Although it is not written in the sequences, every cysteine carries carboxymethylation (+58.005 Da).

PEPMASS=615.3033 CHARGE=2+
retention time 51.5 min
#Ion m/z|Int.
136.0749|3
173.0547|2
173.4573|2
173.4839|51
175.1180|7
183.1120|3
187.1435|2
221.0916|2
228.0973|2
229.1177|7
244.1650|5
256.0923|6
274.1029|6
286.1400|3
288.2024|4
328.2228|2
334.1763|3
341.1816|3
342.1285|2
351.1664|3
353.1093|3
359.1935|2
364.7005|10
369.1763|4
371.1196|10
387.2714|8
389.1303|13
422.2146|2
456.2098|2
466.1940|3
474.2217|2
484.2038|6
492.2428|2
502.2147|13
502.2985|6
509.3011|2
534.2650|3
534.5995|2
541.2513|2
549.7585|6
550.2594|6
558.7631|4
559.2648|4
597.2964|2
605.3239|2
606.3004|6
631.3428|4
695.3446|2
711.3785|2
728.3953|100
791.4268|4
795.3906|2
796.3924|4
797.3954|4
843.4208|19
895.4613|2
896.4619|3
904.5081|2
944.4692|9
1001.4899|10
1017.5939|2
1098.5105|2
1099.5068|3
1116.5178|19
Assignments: 175.1180 (y1), 288.2024 (y2), 387.2714 (y3), 502.2985 (y4), 631.3428 (y5), 728.3953 (y6), 364.7005 (y6^2), 843.4208 (y7), 422.2146 (y7^2), 944.4692 (y8), 1001.4899 (y9), 1116.5178 (y10), 558.7631 (y10^2), 229.1177 (b2), 286.1400 (b3), 502.2147 (b5), 492.2428 (y9-H2O^2), 1098.5105 (y10-H2O), 549.7585 (y10-H2O^2), 369.1763 (b4-H2O), 484.2038 (b5-H2O), 474.2217 (a5), 606.3004 (p-H2O^2), 173.0547 (int(N[Deamidated]G)), 256.0923 (int(N[Deamidated]GT-H2O)), 274.1029 (int(N[Deamidated]GT)), 342.1285 (int(DPE)), 389.1303 (int(N[Deamidated]GTD)), 550.2594 (y10-H2O^2+i), 559.2648 (y10^2+i)
Peptide matches:
1. LN[Deamidated]GTDPEDVIR, 99%
Molecular formula: C51H84N14O21
Precursor error: -1.2 ppm
Explained intensity: 67%
Backbone bonds with an ion: 10 of 10
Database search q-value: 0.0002
Measured neutral mass: 1228.592 Da

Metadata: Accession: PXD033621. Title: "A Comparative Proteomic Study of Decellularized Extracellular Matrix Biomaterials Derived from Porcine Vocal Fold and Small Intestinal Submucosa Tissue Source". Organism of origin: Sus scrofa. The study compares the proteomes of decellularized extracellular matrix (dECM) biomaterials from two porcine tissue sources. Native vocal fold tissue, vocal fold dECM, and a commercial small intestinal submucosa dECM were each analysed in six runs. Conditions of this sample: material: small intestinal submucosa; treatment: decellularized (commercial). Protease used: trypsin. MS used: Orbitrap Fusion.